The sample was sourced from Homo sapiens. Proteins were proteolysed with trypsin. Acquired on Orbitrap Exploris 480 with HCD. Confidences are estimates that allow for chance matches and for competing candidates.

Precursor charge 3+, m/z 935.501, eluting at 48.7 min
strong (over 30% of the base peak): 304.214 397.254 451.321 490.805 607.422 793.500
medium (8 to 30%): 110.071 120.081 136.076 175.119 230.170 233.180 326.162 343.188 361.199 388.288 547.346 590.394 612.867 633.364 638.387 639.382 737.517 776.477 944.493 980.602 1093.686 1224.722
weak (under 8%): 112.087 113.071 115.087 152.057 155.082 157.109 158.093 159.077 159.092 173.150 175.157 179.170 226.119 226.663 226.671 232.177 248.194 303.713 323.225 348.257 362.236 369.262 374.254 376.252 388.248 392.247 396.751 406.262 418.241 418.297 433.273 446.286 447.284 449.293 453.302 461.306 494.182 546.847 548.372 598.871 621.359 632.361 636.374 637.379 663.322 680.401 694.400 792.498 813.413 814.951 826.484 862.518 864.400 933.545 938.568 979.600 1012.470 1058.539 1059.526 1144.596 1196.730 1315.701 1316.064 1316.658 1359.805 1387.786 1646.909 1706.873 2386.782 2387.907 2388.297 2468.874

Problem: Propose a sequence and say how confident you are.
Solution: (+304.21)-K(+304.21)GADIMYTGTVDC(+47.98)WRK(+304.21) (confidence 90%)

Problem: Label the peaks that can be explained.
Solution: [(451.321, "y1 +K(+304.21)"), (607.422, "y2 +R"), (304.214, "y2^2+"), (793.500, "y3 +W"), (397.254, "y3^2+"), (944.493, "y4 +C(+47.98)"), (1059.526, "y5 +D"), (1316.658, "y8 +GTV"), (737.517, "b1 +(+304.21)-K(+304.21)"), (369.262, "b1^2+"), (980.602, "b4 +GAD"), (490.805, "b4^2+"), (1093.686, "b5 +I"), (547.346, "b5^2+"), (1224.722, "b6 +M"), (612.867, "b6^2+"), (1387.786, "b7 +Y"), (694.400, "b7^2+"), (1646.909, "b10 +TGT"), (590.394, "y2-NH3"), (776.477, "y3-NH3"), (814.951, "b10-H2O^2+"), (1196.730, "a6"), (159.077, "internal-TG"), (343.188, "internal-WR"), (494.182, "internal-C(+47.98)WR"), (112.087, "Imm-R-NH3"), (136.076, "Imm-Y"), (159.092, "Imm-W")]